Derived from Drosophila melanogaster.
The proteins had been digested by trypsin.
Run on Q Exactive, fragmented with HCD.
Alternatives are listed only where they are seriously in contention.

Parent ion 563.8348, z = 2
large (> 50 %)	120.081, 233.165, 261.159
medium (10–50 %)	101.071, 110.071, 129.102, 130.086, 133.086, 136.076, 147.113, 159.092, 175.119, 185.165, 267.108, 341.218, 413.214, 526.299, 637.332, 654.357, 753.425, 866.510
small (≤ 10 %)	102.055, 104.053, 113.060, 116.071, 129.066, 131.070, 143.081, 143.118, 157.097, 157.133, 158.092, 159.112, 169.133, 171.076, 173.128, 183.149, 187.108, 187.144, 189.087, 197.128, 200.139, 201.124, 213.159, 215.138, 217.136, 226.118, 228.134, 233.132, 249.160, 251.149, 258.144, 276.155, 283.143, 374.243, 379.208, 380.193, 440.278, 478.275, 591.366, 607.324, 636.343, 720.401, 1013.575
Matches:
- LFLVQLHEK (very high)
PTMs: none
Chemical formula: C54H87N13O13
Monoisotopic mass: 1125.6546 Da
Share of listed intensity explained: 74%
Cleavages seen: 8 of 8
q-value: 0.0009
Residues whose order the peaks leave open: none
Fragment assignments: 101.071 immonium Q, 102.055 immonium E, 110.071 immonium H, 120.081 immonium F, 129.102 y1-H2O, 130.086 y1-NH3, 147.113 y1, 185.165 int LV-CO, 200.139 int VQ-CO, 213.159 int LV, 228.134 int VQ, 233.165 a2, 251.149 int LH, 258.144 y2-H2O, 261.159 b2, 267.108 int HE, 276.155 y2, 341.218 int LVQ, 374.243 b3, 379.208 int QLH, 380.193 int LHE, 413.214 y3, 478.275 int VQLH, 526.299 y4, 636.343 y5-H2O, 637.332 y5-NH3, 654.357 y5, 753.425 y6, 866.510 y7, 1013.575 y8